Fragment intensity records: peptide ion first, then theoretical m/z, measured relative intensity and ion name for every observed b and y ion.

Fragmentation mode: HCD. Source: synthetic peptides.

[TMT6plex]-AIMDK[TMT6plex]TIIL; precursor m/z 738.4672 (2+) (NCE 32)
245.186	2	y2
301.207	15	b1
414.291	11	b2
509.312	7	b5^2+
545.332	4	b3
559.836	29	b6^2+
616.378	100	b7^2+
660.359	25	b4
672.920	98	b8^2+
816.576	18	y5
931.603	5	y6
1062.643	7	y7
1175.727	6	y8
1231.748	1	b7

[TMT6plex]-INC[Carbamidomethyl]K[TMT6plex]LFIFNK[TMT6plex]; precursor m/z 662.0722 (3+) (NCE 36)
343.254	28	b1
376.276	23	y1
457.297	9	b2
487.797	40	b4^2+
490.319	35	y2
544.339	60	b5^2+
617.873	100	b6^2+
637.387	77	y3
674.415	53	b7^2+
684.444	5	y7^2+
747.949	19	b8^2+
750.471	47	y4
764.460	11	y8^2+
804.970	14	b9^2+
821.481	56	y9^2+
897.540	37	y5
974.586	4	b4
1010.624	16	y6
1087.670	5	b5
1234.738	9	b6
1347.822	7	b7

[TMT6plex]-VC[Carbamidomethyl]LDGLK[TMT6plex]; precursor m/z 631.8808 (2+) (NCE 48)
329.239	100	b1
376.276	75	y1
489.269	77	b2
489.360	15	y2
546.381	79	y3
602.353	11	b3
661.408	18	y4
717.380	51	b4
774.402	22	b5
887.486	3	b6
934.523	8	y6

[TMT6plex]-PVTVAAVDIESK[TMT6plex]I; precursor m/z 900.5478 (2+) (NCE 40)
426.291	62	b2
489.360	25	y2
527.339	100	b3
576.392	57	y3
626.407	41	b4
697.445	56	b5
705.434	27	y4
768.482	42	b6
818.518	28	y5
867.550	24	b7
933.545	12	y6
982.577	26	b8
1032.614	14	y7
1174.688	19	y9

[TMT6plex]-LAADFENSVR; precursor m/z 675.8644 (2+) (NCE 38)
175.119	100	y1
274.187	15	y2
343.254	70	b1
361.219	11	y3
414.291	40	b2
475.262	45	y4
485.328	20	b3
600.355	95	b4
604.305	5	y5
747.424	27	b5
751.373	77	y6
866.400	8	y7
876.466	27	b6
937.437	14	y8
990.509	12	b7
1008.474	36	y9
1077.541	10	b8

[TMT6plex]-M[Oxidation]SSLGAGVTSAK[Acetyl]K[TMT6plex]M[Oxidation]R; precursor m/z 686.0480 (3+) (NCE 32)
175.119	100	y1
322.154	15	y2
377.206	68	b1
460.781	17	y5^2+
464.238	19	b2
504.297	44	y6^2+
551.270	24	b3
554.821	49	y7^2+
604.355	8	y8^2+
632.866	22	y9^2+
668.384	16	y10^2+
696.895	37	y11^2+
753.437	27	y12^2+
792.412	26	b6
796.953	95	y13^2+
840.469	86	y14^2+
849.434	74	b7
867.995	34	b13^2+
941.513	21	b14^2+
948.502	25	b8
1007.587	11	y6
1108.635	22	y7

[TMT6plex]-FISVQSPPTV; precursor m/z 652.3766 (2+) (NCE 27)
219.134	1	y2
316.187	10	y3
377.239	2	b1
413.239	100	y4
490.323	3	b2
500.271	13	y5
577.355	4	b3
676.423	10	b4
804.482	32	b5
891.514	82	b6

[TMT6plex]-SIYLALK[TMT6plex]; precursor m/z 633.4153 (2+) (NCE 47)
317.202	100	b1
376.276	43	y1
430.286	60	b2
489.360	21	y2
560.397	20	y3
593.350	62	b3
673.481	9	y4
706.434	25	b4
777.471	14	b5
836.544	5	y5

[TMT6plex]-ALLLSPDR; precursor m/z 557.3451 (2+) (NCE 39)
175.119	100	y1
290.146	1	y2
301.207	30	b1
387.199	6	y3
414.291	24	b2
474.231	5	y4
527.375	25	b3
587.315	4	y5
640.460	14	b4
700.399	4	y6
727.492	10	b5
813.483	5	y7
939.571	6	b7

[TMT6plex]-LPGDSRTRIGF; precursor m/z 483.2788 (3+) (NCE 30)
166.086	1	y1
223.108	1	y2
343.254	7	b1
418.741	100	y7^2+
497.328	1	b3
553.291	2	y10^2+
593.341	2	y5
612.355	32	b4
613.364	8	b9^2+

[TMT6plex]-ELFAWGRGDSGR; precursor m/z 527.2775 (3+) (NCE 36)
175.119	28	y1
232.140	3	y2
319.172	100	y3
324.165	2	y6^2+
352.675	5	y7^2+
359.213	23	b1
434.199	3	y4
445.715	3	y8^2+
472.297	46	b2
481.234	4	y9^2+
491.221	28	y5
545.306	11	b7^2+
554.768	7	y10^2+
611.310	27	y11^2+
619.365	55	b3
631.330	83	b9^2+
674.846	6	b10^2+
690.402	66	b4
703.357	21	b11^2+
704.343	8	y7
876.482	8	b5
933.503	4	b6
1108.528	3	y10

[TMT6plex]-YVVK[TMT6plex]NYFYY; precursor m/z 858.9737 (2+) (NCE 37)
182.081	3	y1
345.145	5	y2
393.234	88	b1
474.818	28	b4^2+
492.302	81	b2
531.839	97	b5^2+
591.370	65	b3
613.371	100	b6^2+
686.905	66	b7^2+
768.437	15	b8^2+
948.628	6	b4
1062.671	15	b5
1126.577	28	y6
1225.646	20	y7
1324.714	15	y8

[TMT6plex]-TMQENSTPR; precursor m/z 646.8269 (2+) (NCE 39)
175.119	60	y1
272.172	100	y2
331.218	88	b1
373.219	15	y3
460.251	13	y4
462.258	60	b2
574.294	60	y5
590.317	71	b3
703.337	23	y6
719.360	79	b4
831.396	31	y7
833.402	73	b5
920.435	52	b6
962.436	54	y8
1021.482	42	b7

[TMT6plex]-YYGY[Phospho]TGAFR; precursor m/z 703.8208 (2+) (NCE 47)
175.119	100	y1
322.187	21	y2
393.234	73	b1
450.246	19	y4
551.294	8	y5
556.297	31	b2
613.318	60	b3
794.323	2	y6
851.345	6	y7
856.348	17	b4
957.396	5	b5
1014.417	14	b6